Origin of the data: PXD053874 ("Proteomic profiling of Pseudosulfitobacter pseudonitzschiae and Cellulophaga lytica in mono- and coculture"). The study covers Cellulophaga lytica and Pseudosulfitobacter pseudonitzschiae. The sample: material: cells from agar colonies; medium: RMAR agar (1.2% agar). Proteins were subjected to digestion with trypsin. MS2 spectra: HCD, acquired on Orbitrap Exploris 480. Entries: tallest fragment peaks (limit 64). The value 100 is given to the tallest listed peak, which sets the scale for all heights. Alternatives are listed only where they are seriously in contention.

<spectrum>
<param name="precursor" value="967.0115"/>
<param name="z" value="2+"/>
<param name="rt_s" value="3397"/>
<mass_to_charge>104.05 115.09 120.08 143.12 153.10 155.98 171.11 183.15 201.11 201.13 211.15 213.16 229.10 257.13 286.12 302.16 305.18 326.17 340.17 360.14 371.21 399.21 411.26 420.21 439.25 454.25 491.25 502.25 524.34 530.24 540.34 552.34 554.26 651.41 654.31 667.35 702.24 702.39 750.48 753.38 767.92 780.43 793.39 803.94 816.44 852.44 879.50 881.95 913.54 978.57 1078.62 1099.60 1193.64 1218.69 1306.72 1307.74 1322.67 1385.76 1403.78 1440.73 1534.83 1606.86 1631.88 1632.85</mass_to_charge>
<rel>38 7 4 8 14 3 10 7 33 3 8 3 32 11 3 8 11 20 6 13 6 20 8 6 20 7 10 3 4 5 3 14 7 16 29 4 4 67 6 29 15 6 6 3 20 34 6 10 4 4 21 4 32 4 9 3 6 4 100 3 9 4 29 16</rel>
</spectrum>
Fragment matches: 104.05 immonium M, 143.12 a2, 153.10 b2-H2O, 171.11 b2, 183.15 internal PL-CO, 201.11 internal MP-CO, 211.15 internal PL, 213.16 internal LV, 229.10 internal MP, 302.16 b3, 305.18 y3, 326.17 internal PLD, 360.14 internal MPM, 371.21 a4, 399.21 b4, 420.21 y4, 439.25 internal PLDI, 491.25 y5, 502.25 a5, 530.24 b5, 552.34 internal PLDIL, 554.26 internal PMPLD, 651.41 internal PLDILV, 654.31 y6, 667.35 internal PMPLDI, 702.39 y13++, 753.38 y7, 767.92 y14++, 816.44 y15++, 852.44 y8, 881.95 y16++, 1078.62 y10, 1193.64 y11, 1306.72 y12, 1385.76 y13-H2O, 1403.78 y13, 1534.83 y14, 1631.88 y15
Suggested sequence: GLMPMPLDILVVYADGTK
Conf.: very high
Alternatives: none found
Mods: none; Calculated monoisotopic mass: 1932.0100 Da; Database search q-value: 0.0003; Species: Cellulophaga lytica; Precursor neutral mass: 1932.008 Da; Cleavage: one end was not made by the enzyme; Stretches of unproven order: G1-L2, G16-K18